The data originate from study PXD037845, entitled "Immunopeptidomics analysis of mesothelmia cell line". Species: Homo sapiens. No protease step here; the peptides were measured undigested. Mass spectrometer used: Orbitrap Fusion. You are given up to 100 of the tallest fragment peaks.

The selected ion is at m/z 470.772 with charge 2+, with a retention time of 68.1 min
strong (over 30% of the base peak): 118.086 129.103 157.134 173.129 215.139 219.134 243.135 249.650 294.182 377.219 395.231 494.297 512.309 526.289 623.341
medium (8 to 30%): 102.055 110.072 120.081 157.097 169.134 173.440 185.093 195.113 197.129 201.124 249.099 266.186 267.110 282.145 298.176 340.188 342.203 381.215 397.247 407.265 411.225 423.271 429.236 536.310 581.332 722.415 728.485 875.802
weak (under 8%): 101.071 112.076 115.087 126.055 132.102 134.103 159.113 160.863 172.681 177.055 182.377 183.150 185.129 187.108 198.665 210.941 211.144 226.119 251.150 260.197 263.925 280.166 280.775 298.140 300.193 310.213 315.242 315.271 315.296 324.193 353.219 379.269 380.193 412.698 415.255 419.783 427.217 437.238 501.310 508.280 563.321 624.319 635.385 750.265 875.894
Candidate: LEVSPPVTV, 0.99
Modified residues: none | Calculated mass: 939.5277 Da | Bond coverage: 7 of 8 | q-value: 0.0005 | Observed mass: 939.529 Da | Residues the ladder does not order: L1-E2
Fragment assignments:
102.055 Imm-E
118.086 y1
157.097 int SP-CO
159.113 int VS-CO
169.134 int PV-CO
185.093 int SP
187.108 int VS
195.113 int PP
197.129 int PV
201.124 y2-H2O
215.139 a2
219.134 y2
243.135 b2
280.166 int PVT-H2O
282.145 int SPP
294.182 int PPV
298.176 int PVT
300.193 y3-H2O
324.193 b3-H2O
342.203 b3
381.215 int VSPP
395.231 int PPVT
397.247 y4-H2O
411.225 b4-H2O
415.255 y4
429.236 b4
494.297 y5-H2O
508.280 b5-H2O
512.309 y5
526.289 b5
581.332 y6-H2O
623.341 b6
722.415 b7